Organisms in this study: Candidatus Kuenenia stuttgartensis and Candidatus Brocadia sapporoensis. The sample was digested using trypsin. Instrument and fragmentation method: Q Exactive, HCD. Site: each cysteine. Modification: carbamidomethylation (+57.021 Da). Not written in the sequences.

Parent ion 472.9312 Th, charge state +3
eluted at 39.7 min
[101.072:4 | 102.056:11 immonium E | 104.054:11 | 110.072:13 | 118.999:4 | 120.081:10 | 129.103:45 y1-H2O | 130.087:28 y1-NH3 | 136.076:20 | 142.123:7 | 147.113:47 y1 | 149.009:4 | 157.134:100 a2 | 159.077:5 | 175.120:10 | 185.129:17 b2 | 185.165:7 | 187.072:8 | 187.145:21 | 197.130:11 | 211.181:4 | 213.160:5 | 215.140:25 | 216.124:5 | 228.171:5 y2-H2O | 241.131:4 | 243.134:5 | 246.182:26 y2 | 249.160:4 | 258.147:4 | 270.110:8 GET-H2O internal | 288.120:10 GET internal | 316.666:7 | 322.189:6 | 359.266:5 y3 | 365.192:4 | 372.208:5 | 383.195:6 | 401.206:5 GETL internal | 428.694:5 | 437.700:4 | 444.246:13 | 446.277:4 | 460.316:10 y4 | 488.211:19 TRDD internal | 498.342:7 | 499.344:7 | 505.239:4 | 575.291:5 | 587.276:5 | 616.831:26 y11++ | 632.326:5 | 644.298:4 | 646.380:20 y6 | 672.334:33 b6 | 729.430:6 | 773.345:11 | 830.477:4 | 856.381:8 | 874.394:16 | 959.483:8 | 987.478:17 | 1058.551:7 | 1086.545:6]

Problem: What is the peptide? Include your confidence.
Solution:
1. AITRDDVGETLVK 99%

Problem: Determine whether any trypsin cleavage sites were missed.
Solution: The chain stayed uncut after R4, which makes 1.